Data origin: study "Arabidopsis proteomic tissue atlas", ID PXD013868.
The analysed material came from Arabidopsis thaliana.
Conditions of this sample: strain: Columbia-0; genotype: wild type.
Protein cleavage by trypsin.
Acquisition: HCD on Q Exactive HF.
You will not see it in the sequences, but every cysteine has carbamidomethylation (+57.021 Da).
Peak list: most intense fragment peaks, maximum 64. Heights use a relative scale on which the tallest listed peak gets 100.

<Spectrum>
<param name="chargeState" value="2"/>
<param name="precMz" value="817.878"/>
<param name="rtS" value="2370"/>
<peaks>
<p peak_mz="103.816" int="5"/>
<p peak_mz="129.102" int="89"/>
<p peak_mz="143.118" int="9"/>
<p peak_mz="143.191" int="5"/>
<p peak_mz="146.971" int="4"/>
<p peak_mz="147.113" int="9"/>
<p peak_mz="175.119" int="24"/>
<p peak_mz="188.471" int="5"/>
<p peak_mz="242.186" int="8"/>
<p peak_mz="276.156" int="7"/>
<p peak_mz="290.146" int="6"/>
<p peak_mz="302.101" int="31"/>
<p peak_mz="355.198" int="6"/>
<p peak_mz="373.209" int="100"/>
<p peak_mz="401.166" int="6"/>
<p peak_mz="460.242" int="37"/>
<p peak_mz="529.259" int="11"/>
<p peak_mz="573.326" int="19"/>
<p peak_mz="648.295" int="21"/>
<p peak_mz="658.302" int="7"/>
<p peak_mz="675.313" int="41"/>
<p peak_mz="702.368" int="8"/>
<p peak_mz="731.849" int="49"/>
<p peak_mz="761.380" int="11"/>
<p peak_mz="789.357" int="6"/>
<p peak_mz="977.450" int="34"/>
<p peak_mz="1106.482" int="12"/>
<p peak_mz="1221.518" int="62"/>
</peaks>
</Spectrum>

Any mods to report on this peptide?
Negative.

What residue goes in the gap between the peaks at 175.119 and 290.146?
Observed difference: 115.027. Matching residue: aspartate (D). Residue mass: 115.027.

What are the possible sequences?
{"GDIKDESELTQEDR": 0.99}

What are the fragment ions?
y1+ at 175.119 | y2+ at 290.146 | y5+ at 648.295 | y6+ at 761.380 | y8+ at 977.450 | y9+ at 1106.482 | y10+ at 1221.518 | y11++ at 675.313 | y12++ at 731.849 | y13++ at 789.357 | b5+ at 529.259 | b6+ at 658.302 | internal-IK at 242.186